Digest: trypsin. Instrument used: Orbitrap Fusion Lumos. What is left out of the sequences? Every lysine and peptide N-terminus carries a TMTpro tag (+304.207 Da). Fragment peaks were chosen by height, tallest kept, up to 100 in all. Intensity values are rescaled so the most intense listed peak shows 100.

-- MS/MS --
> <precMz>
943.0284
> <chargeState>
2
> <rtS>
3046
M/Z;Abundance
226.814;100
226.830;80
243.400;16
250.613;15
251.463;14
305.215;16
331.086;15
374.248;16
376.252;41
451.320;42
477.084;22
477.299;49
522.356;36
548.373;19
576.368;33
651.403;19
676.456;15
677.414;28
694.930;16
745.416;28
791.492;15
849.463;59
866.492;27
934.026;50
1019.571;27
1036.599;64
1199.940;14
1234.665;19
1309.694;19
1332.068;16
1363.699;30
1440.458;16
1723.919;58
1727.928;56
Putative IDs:
* ATVTGDGLSQEAK (very high)
Mods: only the fixed ones
Chemical formula: C68[13C]14H139N17[15N]4O28
Mass error: -1.4 ppm
Explained intensity: 53%
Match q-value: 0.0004
Order not fixed by the main ion series: G5-D6, G7-L8, S9-Q10
Labelled peaks: 451.320 [y1+], 522.356 [y2+], 651.403 [y3+], 866.492 [y5+], 1036.599 [y7+], 1309.694 [y10+], 376.252 [b1+], 477.299 [b2+], 576.368 [b3+], 677.414 [b4+], 849.463 [b6+], 1019.571 [b8+], 1234.665 [b10+], 1363.699 [b11+], 548.373 [a3+], 934.026 [p-H2O++], 305.215 [tag ion]